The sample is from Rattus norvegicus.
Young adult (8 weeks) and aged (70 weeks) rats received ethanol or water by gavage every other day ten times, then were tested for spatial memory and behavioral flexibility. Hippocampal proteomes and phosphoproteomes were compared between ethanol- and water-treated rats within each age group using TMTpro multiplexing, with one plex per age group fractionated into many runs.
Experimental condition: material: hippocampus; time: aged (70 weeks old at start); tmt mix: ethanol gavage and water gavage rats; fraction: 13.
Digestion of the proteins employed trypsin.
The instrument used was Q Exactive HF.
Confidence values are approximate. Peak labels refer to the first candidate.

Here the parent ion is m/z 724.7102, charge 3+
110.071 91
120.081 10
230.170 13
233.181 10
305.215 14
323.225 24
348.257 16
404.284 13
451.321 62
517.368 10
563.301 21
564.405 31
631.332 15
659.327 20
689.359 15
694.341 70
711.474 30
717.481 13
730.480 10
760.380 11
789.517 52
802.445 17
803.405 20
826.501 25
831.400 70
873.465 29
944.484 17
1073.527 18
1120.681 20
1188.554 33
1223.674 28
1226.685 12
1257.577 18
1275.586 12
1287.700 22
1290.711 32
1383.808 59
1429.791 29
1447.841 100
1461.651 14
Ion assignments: 110.071 -> immonium H, 120.081 -> immonium F, 305.215 -> tag ion, 451.321 -> y1, 563.301 -> b2, 564.405 -> y2, 694.341 -> b3, 711.474 -> y3, 803.405 -> a4, 826.501 -> y4, 831.400 -> b4, 944.484 -> b5, 1073.527 -> b6, 1188.554 -> b7, 1257.577 -> b8-H2O, 1275.586 -> b8, 1461.651 -> b10
Best match: (tmtpro)-EEMHLEDSAN(deam)FIK(tmtpro) 0.99
Share of listed intensity explained: 49%